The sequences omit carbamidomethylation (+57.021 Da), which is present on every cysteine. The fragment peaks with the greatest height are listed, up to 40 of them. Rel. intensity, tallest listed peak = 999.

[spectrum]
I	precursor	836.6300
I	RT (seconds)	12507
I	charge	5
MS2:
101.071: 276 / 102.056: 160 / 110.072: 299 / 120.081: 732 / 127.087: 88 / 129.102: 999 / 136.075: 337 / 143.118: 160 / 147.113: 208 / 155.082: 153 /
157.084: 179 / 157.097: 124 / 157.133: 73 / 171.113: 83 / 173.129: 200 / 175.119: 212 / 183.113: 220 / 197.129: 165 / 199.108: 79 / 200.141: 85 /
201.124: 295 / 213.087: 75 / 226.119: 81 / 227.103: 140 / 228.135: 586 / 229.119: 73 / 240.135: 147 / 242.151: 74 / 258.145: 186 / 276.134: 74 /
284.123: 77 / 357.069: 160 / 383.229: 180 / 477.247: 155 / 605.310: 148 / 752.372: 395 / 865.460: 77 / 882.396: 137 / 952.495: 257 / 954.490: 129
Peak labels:
147.113 y(1)+
477.247 y(4)+
605.310 y(5)+
752.372 y(6)+
865.460 y(7)+
952.495 y(8)+
228.135 b(3)+
129.102 y(1)-H2O+
258.145 y(2)-NH3+
101.071 a(2)+
200.141 a(3)+
127.087 internal GP-CO
143.118 internal AV-CO
155.082 internal GP
157.097 internal GV
171.113 internal AV
173.129 internal LS-CO
183.113 internal LS-H2O
199.108 internal PE-CO
201.124 internal LS
213.087 internal DP
227.103 internal PE
242.151 internal QL
276.134 internal FQ
284.123 internal GPE
102.056 immonium E
110.072 immonium H
120.081 immonium F
136.075 immonium Y
Assignment: AGVVGPELHEQLLSAEKAVTGYRDPYSGSTISLFQAMQK via the M+1 peak - tentative
Precursor neutral mass: 4178.114 Da (M+1 peak)

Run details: The sample material stems from Homo sapiens. Sample details: material: peripheral blood mononuclear cells; treatment: inflammatory stimulation plus dexamethasone; extract: nuclear proteins; method: Q Exactive LC-MS/MS. Cleaved with trypsin. Dissociation method: HCD.